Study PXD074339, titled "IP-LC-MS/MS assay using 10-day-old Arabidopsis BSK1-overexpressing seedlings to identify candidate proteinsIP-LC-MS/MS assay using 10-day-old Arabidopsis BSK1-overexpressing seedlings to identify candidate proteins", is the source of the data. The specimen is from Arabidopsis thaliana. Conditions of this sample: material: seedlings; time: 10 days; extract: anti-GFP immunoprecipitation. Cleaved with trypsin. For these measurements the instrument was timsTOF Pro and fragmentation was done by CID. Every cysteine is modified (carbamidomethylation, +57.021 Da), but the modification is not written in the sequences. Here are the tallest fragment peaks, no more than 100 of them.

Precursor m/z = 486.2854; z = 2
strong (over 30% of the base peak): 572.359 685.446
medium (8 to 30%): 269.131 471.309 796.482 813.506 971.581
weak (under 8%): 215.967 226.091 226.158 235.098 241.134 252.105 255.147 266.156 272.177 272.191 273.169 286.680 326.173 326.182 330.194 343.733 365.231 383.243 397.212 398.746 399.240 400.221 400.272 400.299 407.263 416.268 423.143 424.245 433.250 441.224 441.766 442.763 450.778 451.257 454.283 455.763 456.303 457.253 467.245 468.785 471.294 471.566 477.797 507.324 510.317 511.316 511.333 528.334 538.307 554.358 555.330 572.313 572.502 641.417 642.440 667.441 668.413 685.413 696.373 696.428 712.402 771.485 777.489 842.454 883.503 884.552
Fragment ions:
- internal-KP, 226.158
- y2-NH3, 255.147
- b3-H2O, 269.131
- y2, 272.177
- y5++, 286.680
- y3-NH3, 383.243
- y7-NH3++, 398.746
- b8++, 399.240
- b4, 400.221
- y3, 400.272
- y7++, 407.263
- y8-H2O++, 441.766
- y8++, 450.778
- y4-NH3, 454.283
- y4, 471.309
- y5-NH3, 555.330
- b6, 572.313
- y5, 572.359
- y6-H2O, 667.441
- y6-NH3, 668.413
- y6, 685.446
- y7-NH3, 796.482
- y7, 813.506
- y8-NH3, 883.503
- parent, 971.581
Candidate: ASQITAKPR, 0.75 / ASQLTAKPR, 0.25